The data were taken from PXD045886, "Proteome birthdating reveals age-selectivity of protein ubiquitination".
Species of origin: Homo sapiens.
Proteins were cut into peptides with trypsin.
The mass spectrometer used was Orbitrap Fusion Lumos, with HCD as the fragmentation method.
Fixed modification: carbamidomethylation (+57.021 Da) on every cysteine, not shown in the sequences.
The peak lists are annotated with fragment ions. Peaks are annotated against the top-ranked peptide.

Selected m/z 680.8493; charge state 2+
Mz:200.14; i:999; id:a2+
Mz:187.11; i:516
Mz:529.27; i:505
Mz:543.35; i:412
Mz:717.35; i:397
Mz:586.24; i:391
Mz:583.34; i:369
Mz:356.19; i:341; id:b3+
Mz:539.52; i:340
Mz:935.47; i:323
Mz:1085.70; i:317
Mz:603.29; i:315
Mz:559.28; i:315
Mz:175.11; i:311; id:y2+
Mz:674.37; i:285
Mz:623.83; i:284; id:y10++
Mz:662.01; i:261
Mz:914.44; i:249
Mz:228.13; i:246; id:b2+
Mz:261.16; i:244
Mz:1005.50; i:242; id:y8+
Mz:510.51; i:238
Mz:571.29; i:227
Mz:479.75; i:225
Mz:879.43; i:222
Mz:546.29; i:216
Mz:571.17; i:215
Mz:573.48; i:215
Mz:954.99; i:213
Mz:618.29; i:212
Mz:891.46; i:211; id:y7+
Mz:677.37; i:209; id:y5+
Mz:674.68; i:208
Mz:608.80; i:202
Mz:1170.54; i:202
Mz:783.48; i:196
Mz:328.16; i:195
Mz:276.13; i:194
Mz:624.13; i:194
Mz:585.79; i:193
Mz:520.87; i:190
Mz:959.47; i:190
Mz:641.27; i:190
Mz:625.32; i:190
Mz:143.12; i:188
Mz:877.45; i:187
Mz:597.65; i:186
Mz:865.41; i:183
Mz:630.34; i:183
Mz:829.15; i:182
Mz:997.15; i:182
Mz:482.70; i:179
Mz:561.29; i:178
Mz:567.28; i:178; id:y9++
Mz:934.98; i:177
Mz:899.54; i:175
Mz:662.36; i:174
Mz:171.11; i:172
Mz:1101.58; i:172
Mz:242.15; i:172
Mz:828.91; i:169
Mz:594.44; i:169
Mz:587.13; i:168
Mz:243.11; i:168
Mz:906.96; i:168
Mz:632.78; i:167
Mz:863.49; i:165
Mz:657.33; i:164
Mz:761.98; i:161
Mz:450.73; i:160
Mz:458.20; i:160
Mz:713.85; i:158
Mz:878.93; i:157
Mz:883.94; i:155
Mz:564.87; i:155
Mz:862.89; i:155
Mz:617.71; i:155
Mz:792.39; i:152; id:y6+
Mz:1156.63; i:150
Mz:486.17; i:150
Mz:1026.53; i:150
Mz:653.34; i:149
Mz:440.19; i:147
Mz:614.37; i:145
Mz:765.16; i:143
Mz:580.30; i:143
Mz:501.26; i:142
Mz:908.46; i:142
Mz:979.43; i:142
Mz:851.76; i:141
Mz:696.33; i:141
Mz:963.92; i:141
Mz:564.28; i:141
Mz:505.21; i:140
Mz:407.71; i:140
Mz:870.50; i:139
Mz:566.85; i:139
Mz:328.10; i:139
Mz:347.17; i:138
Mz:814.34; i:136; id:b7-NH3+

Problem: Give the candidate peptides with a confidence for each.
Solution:
  NLQNVDM(+15.99)K(+114.04)IGV | near certain

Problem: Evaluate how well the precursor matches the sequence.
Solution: Error in ppm: +1.8 (calculated m/z 680.8481).

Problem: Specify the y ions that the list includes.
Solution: y2, y5, y6, y7, y8, y9 and y10.

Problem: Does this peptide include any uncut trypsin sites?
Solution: No missed sites.

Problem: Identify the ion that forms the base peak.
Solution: m/z 200.14 = a2+; the first 2 residues (NL), charge 1+, minus CO.